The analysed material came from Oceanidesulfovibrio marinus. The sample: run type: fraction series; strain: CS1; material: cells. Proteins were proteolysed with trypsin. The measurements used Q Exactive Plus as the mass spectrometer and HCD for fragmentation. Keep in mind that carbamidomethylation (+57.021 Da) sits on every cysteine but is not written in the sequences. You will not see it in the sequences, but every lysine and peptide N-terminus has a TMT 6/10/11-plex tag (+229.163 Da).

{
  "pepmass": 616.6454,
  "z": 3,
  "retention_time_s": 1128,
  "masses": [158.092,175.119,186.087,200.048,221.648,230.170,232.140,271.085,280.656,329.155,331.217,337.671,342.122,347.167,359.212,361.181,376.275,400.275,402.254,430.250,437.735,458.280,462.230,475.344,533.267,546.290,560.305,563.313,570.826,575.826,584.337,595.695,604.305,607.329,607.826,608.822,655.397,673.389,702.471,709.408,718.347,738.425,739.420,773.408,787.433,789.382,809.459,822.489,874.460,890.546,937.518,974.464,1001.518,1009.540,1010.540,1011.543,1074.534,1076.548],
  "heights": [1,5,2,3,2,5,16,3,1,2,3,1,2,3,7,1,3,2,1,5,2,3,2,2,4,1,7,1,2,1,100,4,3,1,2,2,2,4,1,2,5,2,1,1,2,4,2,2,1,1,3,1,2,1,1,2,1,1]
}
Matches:
1) AVCINSGQANAATGER - 99%
PTMs: only the fixed ones
Molecular formula: C71[13C]4H127N24[15N]O27S
Calculated mass: 1846.9158 Da
Precursor mass error: -0.8 ppm
Bond coverage: 12 of 15
Organism: Oceanidesulfovibrio marinus
Measured neutral mass: 1846.914 Da
Assigned peaks:
  158.092 y1-NH3
  175.119 y1
  230.170 whole tag
  361.181 y3
  400.275 b2
  462.230 y4
  533.267 y5
  560.305 b3
  604.305 y6
  673.389 b4
  718.347 y7
  787.433 b5
  789.382 y8
  874.460 b6
  974.464 y10